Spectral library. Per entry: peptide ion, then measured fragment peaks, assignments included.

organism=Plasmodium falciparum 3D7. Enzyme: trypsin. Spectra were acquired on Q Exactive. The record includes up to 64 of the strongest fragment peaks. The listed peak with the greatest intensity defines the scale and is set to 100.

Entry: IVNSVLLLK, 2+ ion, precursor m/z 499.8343
'120.079': 8
'129.103': 12 y(1)-H2O
'130.086': 3 y(1)-NH3
'133.086': 3
'136.076': 17
'147.113': 8 y(1)
'153.396': 1
'161.624': 1
'168.834': 1
'175.118': 1
'185.165': 100 a(2)
'187.108': 2 internal-SV
'199.180': 3 internal-LL-CO
'200.138': 7
'201.123': 2
'202.084': 3 internal-NS
'213.160': 31 b(2)
'222.908': 2
'227.176': 4 internal-LL
'233.165': 5
'237.772': 2
'260.197': 11 y(2)
'273.155': 4
'300.194': 4 internal-SVL
'301.150': 13 internal-VNS
'358.146': 2
'366.822': 3
'373.281': 14 y(3)
'395.268': 3
'397.208': 3 b(4)-NH3
'413.277': 4 internal-SVLL
'414.235': 16 b(4)
'445.752': 3
'486.365': 12 y(4)
'509.309': 6
'510.295': 4
'527.321': 9
'585.429': 4 y(5)
'623.379': 3
'672.463': 14 y(6)
'769.473': 7
'786.506': 98 y(7)
'885.583': 20 y(8)
Probability correct: 99%

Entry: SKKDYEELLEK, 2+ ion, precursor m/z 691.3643
'129.098': 36
'130.087': 4 y(1)-NH3
'136.076': 1 immonium Y
'147.113': 6 y(1)
'171.113': 1
'198.124': 3 b(2)-H2O
'199.108': 2 b(2)-NH3
'216.134': 15 b(2)
'231.061': 1
'240.134': 3
'256.129': 1
'258.144': 10 y(2)-H2O
'259.092': 1 internal-EE
'276.155': 7 y(2)
'330.130': 4
'344.145': 2
'344.230': 2 b(3)
'389.238': 6 y(3)
'441.246': 1 b(4)-H2O
'459.256': 4 b(4)
'485.259': 1 internal-EELL
'486.185': 1
'502.323': 5 y(4)
'518.247': 1
'580.065': 1
'584.298': 2
'631.368': 2 y(5)
'651.272': 1
'751.368': 2 b(6)
'760.404': 2 y(6)
'763.347': 1
'778.355': 2
'843.983': 1
'880.396': 2 b(7)
'891.447': 4
'923.474': 9 y(7)
'993.477': 4 b(8)
'1020.475': 2 y(8)-H2O
'1029.258': 1
'1038.496': 31 y(8)
'1106.582': 4 b(9)
'1166.593': 46 y(9)
'1235.602': 4 b(10)
'1294.684': 8 y(10)
'1363.714': 4
'1381.717': 100 precursor
Probability correct: 99%